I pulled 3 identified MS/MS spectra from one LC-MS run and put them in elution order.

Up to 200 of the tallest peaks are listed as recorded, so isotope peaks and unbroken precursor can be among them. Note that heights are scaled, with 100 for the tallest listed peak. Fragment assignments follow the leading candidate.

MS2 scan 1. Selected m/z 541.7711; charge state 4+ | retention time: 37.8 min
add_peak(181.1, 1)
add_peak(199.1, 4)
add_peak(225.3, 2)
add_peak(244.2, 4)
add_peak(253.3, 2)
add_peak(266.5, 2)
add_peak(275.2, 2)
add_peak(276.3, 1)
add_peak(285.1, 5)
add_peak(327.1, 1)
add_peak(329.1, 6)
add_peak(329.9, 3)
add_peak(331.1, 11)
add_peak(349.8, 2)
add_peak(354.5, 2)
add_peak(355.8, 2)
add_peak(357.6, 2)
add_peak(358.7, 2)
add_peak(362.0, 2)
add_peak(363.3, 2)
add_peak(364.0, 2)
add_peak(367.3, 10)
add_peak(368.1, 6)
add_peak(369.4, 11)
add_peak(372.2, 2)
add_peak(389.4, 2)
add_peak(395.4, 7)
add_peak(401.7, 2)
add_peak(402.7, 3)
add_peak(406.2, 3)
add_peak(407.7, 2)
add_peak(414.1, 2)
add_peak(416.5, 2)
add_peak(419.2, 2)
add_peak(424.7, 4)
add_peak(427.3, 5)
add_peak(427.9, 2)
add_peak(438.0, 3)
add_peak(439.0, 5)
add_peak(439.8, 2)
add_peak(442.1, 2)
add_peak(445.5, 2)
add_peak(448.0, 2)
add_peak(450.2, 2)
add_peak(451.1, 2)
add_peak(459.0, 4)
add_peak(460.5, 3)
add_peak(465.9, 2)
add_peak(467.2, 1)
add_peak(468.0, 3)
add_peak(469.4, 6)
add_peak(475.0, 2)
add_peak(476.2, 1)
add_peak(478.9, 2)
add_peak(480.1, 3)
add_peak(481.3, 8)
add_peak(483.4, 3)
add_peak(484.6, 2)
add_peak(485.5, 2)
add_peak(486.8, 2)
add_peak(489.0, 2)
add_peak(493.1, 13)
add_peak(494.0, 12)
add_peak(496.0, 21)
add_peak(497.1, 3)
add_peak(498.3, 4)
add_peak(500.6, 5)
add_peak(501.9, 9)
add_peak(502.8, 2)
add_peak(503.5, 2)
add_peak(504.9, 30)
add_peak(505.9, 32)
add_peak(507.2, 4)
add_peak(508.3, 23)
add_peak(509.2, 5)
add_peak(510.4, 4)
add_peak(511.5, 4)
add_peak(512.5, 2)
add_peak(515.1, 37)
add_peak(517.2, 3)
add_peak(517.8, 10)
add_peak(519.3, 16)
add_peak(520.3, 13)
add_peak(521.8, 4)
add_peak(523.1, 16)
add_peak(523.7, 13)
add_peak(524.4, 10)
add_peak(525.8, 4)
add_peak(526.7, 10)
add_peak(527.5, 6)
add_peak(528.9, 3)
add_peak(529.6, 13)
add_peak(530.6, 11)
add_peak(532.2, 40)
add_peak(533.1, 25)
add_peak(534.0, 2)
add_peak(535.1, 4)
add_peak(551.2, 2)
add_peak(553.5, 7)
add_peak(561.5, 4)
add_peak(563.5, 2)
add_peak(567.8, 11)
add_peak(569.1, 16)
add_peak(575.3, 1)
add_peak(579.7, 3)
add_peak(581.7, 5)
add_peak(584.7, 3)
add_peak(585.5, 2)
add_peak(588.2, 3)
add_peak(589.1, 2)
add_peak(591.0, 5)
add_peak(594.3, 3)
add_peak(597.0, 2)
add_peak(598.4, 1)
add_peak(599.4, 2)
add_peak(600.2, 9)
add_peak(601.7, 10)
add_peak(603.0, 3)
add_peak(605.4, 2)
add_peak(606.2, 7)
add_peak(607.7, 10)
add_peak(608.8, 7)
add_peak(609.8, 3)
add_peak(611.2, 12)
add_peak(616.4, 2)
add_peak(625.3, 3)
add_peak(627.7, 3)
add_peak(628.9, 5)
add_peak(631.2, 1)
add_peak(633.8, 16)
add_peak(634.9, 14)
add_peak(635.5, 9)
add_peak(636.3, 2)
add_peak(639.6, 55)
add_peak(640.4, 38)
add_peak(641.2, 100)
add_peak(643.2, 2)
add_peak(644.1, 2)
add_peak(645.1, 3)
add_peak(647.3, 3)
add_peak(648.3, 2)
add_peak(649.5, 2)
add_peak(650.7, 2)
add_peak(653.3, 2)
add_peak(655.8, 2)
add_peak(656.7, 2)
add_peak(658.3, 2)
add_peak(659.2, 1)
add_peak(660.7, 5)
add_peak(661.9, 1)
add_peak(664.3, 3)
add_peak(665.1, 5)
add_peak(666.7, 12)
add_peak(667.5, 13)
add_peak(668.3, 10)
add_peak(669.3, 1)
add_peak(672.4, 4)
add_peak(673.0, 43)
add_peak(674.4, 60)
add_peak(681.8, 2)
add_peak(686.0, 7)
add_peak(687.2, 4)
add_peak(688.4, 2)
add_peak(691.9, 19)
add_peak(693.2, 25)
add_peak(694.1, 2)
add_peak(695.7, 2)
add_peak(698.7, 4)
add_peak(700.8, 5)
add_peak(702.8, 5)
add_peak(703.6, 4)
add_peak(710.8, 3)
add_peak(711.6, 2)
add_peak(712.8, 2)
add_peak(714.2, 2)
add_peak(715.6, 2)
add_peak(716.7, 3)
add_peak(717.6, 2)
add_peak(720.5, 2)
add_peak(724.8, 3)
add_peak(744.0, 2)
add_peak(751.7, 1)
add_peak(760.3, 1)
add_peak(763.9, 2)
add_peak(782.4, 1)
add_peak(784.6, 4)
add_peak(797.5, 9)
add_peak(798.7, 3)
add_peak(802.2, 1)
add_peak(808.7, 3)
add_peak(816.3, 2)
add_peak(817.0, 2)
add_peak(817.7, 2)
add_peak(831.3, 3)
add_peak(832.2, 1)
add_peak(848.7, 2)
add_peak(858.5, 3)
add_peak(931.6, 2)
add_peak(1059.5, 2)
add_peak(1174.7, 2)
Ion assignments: 244.2 -> b3+, 369.4 -> y9+++, 496.0 -> y8++, 532.2 -> y4+, 569.1 -> y14+++ or a6+, 611.2 -> y10++, 641.2 -> y16+++, 667.5 -> y11++, 674.4 -> y17+++, 693.2 -> y18+++, 831.3 -> b8+, 832.2 -> b8+ 13C, 1059.5 -> b10+
ID: SGVTDHYALDDHHALHLTR[Label:13C(6)]
P(correct): 99%
Calculated monoisotopic mass: 2163.0553 Da; Explained intensity: 23%; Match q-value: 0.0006; Source protein: Methylcrotonoyl-CoA carboxylase beta chain, mitochondrial (Mccc2, Q3ULD5); Protein positions: 270-288; Stretches of unproven order: T4-A8, H12-L15, H16-R19

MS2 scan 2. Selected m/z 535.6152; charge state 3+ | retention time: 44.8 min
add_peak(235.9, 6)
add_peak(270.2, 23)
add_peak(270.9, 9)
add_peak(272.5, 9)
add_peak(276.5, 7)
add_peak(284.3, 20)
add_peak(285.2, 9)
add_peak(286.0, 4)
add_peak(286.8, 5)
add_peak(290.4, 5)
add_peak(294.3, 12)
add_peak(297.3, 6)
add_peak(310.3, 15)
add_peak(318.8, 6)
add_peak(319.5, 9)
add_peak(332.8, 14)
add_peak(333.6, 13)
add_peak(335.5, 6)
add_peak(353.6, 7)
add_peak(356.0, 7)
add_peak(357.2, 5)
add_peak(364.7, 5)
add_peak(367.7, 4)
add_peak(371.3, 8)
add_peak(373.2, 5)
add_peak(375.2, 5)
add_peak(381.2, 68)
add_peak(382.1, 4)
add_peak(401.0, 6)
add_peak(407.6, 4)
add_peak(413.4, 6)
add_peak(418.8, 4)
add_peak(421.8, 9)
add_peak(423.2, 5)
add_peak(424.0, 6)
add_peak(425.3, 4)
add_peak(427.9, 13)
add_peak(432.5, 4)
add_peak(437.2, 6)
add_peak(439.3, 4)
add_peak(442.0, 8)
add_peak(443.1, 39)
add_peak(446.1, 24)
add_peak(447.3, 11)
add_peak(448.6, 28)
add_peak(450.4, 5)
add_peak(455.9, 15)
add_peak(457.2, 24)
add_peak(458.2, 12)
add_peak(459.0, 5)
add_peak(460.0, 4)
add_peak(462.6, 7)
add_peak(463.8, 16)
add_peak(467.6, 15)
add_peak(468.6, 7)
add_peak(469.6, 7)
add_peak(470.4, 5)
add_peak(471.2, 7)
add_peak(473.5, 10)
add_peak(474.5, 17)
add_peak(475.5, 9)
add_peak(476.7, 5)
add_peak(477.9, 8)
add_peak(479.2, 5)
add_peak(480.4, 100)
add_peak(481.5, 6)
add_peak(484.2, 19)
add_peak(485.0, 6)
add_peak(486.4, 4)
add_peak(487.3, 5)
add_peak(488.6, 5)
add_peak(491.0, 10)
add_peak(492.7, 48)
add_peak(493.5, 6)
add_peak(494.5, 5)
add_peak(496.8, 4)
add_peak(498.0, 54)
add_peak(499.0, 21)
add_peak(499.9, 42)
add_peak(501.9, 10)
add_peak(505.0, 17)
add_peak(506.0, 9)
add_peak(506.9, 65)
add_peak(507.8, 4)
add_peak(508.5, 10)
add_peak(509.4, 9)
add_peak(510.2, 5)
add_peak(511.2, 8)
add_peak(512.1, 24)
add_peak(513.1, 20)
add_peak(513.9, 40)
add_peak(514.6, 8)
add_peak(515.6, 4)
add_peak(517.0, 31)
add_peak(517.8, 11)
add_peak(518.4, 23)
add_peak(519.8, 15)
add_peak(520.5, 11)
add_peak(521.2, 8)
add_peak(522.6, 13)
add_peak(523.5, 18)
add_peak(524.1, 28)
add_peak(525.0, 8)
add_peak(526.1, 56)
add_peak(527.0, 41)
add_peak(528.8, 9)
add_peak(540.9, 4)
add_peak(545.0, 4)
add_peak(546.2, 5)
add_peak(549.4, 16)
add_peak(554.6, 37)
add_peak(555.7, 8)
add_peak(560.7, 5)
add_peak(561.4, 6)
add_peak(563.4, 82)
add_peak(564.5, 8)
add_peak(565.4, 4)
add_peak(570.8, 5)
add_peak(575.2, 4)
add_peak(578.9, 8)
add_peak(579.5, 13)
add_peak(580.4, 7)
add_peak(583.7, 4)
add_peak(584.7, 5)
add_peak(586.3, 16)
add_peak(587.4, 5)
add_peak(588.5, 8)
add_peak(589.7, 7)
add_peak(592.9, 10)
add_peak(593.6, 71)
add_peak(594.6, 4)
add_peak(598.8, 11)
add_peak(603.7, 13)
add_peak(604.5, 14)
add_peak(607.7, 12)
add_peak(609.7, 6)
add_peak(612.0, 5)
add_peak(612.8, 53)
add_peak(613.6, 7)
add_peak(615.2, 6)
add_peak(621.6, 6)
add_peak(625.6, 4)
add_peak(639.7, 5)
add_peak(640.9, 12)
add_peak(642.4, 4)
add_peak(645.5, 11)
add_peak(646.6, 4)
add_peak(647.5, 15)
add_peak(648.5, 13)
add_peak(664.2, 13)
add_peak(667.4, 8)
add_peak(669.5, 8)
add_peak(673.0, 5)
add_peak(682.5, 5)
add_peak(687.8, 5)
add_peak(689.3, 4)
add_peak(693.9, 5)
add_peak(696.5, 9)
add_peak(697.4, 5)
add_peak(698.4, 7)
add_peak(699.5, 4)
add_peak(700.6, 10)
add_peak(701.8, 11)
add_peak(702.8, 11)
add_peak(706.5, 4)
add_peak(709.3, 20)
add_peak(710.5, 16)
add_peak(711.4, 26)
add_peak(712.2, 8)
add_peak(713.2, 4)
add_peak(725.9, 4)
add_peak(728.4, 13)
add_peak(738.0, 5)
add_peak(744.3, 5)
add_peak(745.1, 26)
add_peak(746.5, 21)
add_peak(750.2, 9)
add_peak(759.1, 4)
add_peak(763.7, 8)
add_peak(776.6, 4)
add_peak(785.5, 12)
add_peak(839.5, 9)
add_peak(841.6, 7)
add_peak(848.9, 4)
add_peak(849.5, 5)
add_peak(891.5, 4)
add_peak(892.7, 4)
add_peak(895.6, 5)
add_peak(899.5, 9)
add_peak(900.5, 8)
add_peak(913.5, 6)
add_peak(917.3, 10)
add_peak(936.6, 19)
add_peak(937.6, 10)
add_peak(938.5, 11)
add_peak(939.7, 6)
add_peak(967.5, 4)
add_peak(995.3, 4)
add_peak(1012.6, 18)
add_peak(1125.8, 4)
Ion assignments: 310.3 -> y2+, 381.2 -> y3+, 382.1 -> y3+ 13C, 421.8 -> b7++, 480.4 -> y4+, 481.5 -> y4+ 13C, 498.0 -> b9-H2O++, 506.9 -> b9++, 554.6 -> b10-H2O++, 563.4 -> b10++, 593.6 -> y5+, 594.6 -> y5+ 13C, 612.8 -> b11++, 706.5 -> y6+, 728.4 -> b6+, 899.5 -> b8+, 1012.6 -> b9+
ID: YPHC[Carbamidomethyl]AVNGLLVAER[Label:13C(6)]
P(correct): 99%
Calculated monoisotopic mass: 1603.8236 Da; Explained intensity: 25%; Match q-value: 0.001; Stretches of unproven order: Y1-V6, E13-R14

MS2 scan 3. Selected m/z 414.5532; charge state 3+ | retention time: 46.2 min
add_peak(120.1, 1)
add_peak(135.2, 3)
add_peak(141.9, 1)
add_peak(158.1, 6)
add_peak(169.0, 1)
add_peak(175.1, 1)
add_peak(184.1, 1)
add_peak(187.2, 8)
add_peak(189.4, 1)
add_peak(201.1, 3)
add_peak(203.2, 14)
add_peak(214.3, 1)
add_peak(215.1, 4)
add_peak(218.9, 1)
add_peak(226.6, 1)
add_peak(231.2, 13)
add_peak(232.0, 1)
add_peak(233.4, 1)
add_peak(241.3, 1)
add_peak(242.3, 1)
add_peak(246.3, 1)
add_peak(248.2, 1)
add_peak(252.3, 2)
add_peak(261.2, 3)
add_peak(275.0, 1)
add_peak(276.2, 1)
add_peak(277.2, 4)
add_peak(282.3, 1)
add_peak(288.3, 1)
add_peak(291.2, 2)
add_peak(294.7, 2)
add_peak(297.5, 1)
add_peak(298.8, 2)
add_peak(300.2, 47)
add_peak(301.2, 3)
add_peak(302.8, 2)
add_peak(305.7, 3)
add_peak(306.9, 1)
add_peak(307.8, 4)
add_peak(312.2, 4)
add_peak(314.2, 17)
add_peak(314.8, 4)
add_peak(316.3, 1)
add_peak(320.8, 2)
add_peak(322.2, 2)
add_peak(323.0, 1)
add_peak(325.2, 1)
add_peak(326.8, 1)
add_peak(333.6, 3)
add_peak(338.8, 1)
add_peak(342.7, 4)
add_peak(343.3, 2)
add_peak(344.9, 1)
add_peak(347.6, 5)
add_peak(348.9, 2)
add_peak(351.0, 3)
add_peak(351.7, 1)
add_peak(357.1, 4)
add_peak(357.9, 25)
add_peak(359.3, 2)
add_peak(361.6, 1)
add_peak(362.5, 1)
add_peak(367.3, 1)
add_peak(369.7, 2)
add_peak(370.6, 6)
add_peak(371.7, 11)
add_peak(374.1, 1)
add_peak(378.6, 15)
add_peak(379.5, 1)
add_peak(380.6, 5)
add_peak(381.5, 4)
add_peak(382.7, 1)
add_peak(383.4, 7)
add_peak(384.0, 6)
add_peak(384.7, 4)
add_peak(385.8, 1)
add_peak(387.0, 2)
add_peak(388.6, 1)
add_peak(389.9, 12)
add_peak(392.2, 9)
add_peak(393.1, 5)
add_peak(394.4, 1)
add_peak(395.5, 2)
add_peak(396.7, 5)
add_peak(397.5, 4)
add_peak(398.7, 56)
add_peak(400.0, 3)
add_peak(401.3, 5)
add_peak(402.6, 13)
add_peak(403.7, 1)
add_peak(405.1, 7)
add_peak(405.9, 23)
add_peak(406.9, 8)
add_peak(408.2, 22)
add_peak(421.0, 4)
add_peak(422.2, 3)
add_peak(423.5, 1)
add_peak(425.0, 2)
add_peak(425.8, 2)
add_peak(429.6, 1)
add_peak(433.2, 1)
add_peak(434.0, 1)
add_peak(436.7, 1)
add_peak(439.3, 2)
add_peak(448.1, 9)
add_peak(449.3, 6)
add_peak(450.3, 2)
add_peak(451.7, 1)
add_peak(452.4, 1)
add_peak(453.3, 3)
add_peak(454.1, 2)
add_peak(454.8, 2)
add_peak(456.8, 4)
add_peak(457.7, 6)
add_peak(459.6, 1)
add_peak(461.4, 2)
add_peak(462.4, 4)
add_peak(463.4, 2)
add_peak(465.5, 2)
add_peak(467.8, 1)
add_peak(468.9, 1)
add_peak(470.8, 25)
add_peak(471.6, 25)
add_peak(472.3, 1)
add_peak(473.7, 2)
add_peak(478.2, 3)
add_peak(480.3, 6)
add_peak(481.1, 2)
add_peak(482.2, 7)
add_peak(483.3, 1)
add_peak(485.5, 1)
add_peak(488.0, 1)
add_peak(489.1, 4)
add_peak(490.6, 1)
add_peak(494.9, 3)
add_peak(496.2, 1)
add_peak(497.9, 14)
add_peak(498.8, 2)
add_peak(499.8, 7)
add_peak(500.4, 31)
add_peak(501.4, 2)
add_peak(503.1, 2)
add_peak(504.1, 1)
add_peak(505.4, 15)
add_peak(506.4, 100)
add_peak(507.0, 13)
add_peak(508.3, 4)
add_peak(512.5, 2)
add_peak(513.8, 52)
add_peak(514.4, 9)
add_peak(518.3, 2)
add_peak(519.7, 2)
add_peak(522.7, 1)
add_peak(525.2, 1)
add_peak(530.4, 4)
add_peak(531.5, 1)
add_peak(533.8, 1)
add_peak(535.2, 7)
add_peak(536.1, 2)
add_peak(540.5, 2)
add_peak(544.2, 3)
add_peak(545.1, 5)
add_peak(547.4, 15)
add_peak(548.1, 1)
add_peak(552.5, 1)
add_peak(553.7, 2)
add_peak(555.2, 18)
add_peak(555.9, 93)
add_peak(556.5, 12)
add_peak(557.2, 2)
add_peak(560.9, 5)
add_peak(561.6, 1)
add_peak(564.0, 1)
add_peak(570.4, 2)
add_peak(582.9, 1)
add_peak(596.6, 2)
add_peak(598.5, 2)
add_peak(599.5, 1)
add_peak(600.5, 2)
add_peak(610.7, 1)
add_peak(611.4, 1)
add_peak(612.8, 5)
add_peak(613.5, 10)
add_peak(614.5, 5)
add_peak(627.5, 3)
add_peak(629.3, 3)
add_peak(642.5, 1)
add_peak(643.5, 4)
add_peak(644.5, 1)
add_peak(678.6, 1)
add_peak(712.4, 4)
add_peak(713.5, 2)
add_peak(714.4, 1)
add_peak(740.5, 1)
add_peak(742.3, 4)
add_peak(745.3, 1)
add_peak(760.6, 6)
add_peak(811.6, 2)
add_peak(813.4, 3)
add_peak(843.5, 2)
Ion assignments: 203.2 -> a2+, 231.2 -> b2+, 300.2 -> y2+, 500.4 -> y4+, 501.4 -> y4+ 13C, 506.4 -> y8++, 555.9 -> y9++, 613.5 -> y5+, 614.5 -> y5+ 13C, 629.3 -> b5+, 760.6 -> y6+, 813.4 -> b7+
ID: MVNHFIAEFK[Label:13C(6)]
P(correct): 99%
Calculated monoisotopic mass: 1240.6370 Da; Explained intensity: 29%; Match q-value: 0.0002; Source protein: Heat shock cognate 71 kDa protein (Hspa8, P63017); Protein positions: 237-246; Stretches of unproven order: N3-H4, F9-K10

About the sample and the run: Species of origin: Mus musculus. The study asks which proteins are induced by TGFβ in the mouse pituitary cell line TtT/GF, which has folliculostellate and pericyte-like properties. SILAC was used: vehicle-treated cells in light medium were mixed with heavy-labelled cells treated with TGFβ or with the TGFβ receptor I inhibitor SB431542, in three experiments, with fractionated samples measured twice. Sample conditions: strain: TtT/GF; material: cultured cells; silac mix: vehicle (light) and TGFβ (heavy); fraction: fraction 14. Digestion: trypsin. Instrument: LTQ Orbitrap. Fragment m/z values are accurate only to about 0.5.